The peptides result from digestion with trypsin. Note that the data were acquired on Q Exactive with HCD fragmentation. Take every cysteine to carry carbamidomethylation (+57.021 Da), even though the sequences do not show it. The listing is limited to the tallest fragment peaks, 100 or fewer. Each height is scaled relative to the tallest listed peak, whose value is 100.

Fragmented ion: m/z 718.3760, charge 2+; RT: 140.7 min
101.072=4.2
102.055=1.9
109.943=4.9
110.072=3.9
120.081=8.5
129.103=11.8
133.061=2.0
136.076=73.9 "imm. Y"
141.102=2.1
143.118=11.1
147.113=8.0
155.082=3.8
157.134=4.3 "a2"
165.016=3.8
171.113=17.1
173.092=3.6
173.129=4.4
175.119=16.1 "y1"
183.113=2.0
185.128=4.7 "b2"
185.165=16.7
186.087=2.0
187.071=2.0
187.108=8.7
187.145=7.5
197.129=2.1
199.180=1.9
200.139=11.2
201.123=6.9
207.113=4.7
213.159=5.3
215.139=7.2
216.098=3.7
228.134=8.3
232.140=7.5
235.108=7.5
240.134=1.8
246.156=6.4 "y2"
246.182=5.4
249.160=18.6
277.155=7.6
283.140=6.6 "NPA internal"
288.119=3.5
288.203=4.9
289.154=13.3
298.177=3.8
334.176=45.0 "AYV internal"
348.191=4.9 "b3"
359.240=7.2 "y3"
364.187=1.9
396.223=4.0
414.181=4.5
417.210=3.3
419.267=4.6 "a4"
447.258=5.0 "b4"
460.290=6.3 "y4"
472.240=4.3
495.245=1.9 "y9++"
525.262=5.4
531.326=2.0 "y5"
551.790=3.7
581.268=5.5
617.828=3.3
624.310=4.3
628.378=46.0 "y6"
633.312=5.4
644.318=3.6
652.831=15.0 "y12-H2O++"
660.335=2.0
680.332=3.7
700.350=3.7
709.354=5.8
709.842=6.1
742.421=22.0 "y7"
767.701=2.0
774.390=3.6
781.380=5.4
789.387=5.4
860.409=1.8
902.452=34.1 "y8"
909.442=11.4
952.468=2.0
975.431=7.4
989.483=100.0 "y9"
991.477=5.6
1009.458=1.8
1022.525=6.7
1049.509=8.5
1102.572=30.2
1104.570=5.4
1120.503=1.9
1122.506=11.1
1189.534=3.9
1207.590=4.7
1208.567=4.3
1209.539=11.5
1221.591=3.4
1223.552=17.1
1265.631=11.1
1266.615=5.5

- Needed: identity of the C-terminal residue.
  That is arginine (R).

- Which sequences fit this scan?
  #1 IAYVSCNPATLAR | very high, 99%